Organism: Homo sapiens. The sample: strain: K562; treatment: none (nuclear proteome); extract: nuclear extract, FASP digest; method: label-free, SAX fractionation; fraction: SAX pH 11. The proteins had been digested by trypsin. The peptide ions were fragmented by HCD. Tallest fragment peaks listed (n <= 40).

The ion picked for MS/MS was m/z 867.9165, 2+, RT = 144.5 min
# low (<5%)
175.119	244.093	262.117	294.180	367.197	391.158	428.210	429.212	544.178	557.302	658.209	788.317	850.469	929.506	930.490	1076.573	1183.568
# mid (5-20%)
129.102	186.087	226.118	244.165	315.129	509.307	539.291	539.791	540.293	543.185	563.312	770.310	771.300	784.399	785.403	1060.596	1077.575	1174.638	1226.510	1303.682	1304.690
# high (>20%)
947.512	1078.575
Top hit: EMGNENIPSTVSTISR
Certainty: 0.90
Runners-up: none
Modifications: none
Calculated monoisotopic mass: 1733.8254 Da
Matched intensity: 51%
Bond coverage: 6 of 15
Protein match: Breast cancer type 1 susceptibility protein (BRCA1, P38398)
Observed mass: 1733.818 Da
Marked peaks: y1 = 175.119 | y5 = 563.312 | y9 = 947.512 | y10 = 1060.596 | y11 = 1174.638 | y12 = 1303.682 | b7 = 788.317 | y9-H2O = 929.506 | y9-NH3 = 930.490 | b5-H2O = 543.185 | b6-NH3 = 658.209 | b7-H2O = 770.310 | b7-NH3 = 771.300 | int NE = 244.093 | y12 M+1 = 1304.690